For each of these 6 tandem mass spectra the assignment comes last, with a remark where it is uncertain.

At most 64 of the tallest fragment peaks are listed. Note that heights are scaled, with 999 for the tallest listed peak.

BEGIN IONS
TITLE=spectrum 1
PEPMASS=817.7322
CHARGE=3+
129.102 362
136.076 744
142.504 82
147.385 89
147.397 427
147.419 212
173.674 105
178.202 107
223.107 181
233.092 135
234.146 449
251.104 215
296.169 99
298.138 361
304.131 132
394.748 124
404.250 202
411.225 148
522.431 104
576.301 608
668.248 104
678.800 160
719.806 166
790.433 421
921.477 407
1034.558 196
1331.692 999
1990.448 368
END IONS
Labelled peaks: y1-H2O 129.102 | imm Y 136.076 | a2 223.107 | b2-H2O 233.092 | y2 234.146 | b2 251.104 | b3-H2O 304.131 | y4 404.250 | internal-PAEI 411.225 | y6 576.301 | y8 790.433 | y9 921.477 | y10 1034.558 | y13 1331.692
Rank 1: YSANNQEQGKPAEIMTIGDAVSK (90%)
PTMs: none | Bonds covered: 8 of 22 | Protein: Glycine--tRNA ligase (LOC113494610, A0A7E5VKI3) | Peptide ends: one end was not made by the enzyme | Order taken from the database: Y1-S2, A3-K10, P11-E13, T16-I17, G18-D19, A20-V21, S22-K23

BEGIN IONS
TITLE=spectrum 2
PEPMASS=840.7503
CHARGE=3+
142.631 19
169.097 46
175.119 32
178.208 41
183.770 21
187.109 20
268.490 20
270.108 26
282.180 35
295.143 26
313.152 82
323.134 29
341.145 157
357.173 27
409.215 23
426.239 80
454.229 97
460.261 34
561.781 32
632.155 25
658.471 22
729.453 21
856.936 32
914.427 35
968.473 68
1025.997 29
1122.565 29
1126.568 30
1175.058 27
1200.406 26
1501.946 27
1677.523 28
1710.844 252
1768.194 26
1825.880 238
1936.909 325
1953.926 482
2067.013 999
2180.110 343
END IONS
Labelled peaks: internal-PA 169.097 | y1 175.119 | b3 270.108 | internal-PAL 282.180 | a4 313.152 | b4-H2O 323.134 | b4 341.145 | b5 454.229 | y3 460.261 | y9 2+ 561.781 | y16-H2O 2+ 968.473 | y9 1122.565 | y14 1710.844 | y15 1825.880 | y16-NH3 1936.909 | y16 1953.926 | y17 2067.013 | y18 2180.110
Rank 1: N(deam)GPALLQDVNFLDEISAFDRER (85%); other (15%)
PTMs: deamidation on N1 | Bonds covered: 9 of 21 | Protein: Catalase (LOC113495760, A0A7E5VQN8) | Order taken from the database: N1-P3, V9-D13, E14-D19, R20-E21

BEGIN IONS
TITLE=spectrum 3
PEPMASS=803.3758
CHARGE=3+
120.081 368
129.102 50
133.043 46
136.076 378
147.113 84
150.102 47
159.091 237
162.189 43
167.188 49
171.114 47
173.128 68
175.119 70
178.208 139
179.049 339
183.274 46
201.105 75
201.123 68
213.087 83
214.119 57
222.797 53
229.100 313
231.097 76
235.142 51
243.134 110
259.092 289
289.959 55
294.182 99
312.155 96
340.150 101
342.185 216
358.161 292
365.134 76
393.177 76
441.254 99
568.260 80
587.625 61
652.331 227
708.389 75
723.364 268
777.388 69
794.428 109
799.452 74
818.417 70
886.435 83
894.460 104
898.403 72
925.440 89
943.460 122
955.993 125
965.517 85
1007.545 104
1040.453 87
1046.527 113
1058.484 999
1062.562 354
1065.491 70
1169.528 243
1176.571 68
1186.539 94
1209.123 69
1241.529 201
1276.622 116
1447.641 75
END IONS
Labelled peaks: imm F 120.081 | y1-H2O 129.102 | imm Y 136.076 | y1 147.113 | internal-PM-CO 201.105 | internal-VN 214.119 | internal-PM 229.100 | a2 231.097 | b2 259.092 | y2 294.182 | b3-H2O 340.150 | internal-PMI 342.185 | b3 358.161 | internal-GYAT 393.177 | internal-PMIV 441.254 | y5 652.331 | y6 723.364 | y7 886.435 | y8-H2O 925.440 | y8 943.460 | y9-H2O 1040.453 | y9 1058.484 | y10-NH3 1169.528 | y10 1186.539 | y12 1447.641
Rank 1: EEVYPMIVNFQN(deam)GYATEQFK (99%)
PTMs: deamidation on N12 | Bonds covered: 11 of 19 | Protein: DNA-directed RNA polymerase I subunit RPA49-like (LOC113491633, A0A7E5V891) | Order taken from the database: Y4-V8, N9-F10, T16-Q18

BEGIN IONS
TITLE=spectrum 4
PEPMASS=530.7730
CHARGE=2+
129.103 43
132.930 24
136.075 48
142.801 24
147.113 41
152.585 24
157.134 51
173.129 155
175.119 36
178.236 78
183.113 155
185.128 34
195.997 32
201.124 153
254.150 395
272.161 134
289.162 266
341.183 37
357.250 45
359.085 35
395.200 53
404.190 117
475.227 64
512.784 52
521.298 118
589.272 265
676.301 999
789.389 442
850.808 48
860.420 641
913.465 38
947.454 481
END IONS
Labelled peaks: internal-AL-CO 157.134 | a2 173.129 | y1 175.119 | b2-H2O 183.113 | internal-AL 185.128 | b2 201.124 | b3-H2O 254.150 | b3 272.161 | y2 289.162 | y7 2+ 395.200 | y3 404.190 | y4 475.227 | y5 589.272 | y6 676.301 | y7 789.389 | y8 860.420 | y9 947.454
Rank 1: LSALSNAN(deam)NR (95%)
PTMs: deamidation on N8 | Bonds covered: 9 of 9 | Protein: Cell growth-regulating nucleolar protein (LOC113495297, A0A7E5VN62) | Order taken from the database: none

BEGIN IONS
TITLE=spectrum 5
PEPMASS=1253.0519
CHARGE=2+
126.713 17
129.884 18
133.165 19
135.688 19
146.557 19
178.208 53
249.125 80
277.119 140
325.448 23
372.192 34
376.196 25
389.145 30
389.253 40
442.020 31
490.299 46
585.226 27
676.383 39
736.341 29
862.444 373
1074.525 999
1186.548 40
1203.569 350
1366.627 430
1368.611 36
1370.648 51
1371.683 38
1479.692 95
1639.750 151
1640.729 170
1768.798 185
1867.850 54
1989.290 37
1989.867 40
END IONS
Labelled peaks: a2 249.125 | b2 277.119 | b3-H2O 372.192 | y3 389.253 | y4 490.299 | y5 676.383 | b6 736.341 | y7 862.444 | y9 1074.525 | y10-NH3 1186.548 | y10 1203.569 | y11 1366.627 | y12 1479.692 | y13 1639.750 | y14 1768.798 | y15 1867.850
Rank 1: EFLSC(cam)VEC(cam)LYEPDGEWTTLR with an M+1 precursor (90%)
PTMs: carbamidomethylation on C5 and carbamidomethylation on C8 | Bonds covered: 12 of 19 | Protein: Kelch-like protein diablo (LOC113493712, A0A7E5VGR5) | Order taken from the database: E1-F2, L3-C5, P12-D13, G14-E15, T18-R20

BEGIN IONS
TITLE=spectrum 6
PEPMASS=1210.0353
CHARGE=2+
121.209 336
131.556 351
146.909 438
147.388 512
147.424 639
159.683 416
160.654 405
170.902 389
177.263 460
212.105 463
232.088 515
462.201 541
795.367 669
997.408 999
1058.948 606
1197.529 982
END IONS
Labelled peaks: internal-SPNY 462.201 | y7 795.367 | y9 997.408 | y11 1197.529
Rank 1: TSNSPNYGDSVVTVSDSSDVEMK with an M+1 precursor (60%); other (40%)

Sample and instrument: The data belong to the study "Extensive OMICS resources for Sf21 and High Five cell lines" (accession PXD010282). The study covers Spodoptera frugiperda and Trichoplusia ni. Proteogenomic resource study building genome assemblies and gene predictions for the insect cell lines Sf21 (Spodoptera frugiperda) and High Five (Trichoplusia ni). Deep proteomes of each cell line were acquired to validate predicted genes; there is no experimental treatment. Digestion protease: trypsin. Charge deconvolution was applied to those fragments whose charge was readable.